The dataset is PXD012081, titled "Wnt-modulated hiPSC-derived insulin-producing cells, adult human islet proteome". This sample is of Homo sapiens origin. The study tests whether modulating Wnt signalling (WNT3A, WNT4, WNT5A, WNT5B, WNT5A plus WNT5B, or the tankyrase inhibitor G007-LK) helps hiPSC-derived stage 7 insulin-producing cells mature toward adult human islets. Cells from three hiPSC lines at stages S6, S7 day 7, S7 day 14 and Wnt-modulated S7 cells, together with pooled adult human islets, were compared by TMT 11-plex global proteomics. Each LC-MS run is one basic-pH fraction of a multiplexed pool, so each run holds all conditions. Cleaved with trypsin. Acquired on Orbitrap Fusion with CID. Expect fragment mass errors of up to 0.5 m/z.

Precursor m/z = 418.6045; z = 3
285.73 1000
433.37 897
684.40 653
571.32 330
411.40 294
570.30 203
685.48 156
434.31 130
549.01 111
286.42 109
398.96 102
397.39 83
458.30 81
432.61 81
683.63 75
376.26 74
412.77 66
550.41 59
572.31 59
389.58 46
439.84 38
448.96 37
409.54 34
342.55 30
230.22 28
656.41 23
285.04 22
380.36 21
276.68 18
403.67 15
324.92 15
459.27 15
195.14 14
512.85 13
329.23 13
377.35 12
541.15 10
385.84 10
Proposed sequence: (tmt)-VELIHGK(tmt)
Match confidence: confident, 99%
Elemental formula: C52[13C]8H102N12[15N]2O14 | Monoisotopic mass: 1252.7909 Da | Share of listed intensity explained: 81% | Cleavages seen: 6 of 6 | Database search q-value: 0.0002 | Source protein: Cytoskeleton-associated protein 5 (CKAP5, Q14008) | Location: 497-503
Assignments: y3++ 285.73, y2+ 433.37, b4+ 684.40, b3+ 571.32, b5++ 411.40, y3+ 570.30, b4+ M+1 685.48, y2+ M+1 434.31, y5++ 398.96, b2+ 458.30, y1+ 376.26, b3+ M+1 572.31, b6++ 439.84, b2+ M+1 459.27, b1+ 329.23, y1+ M+1 377.35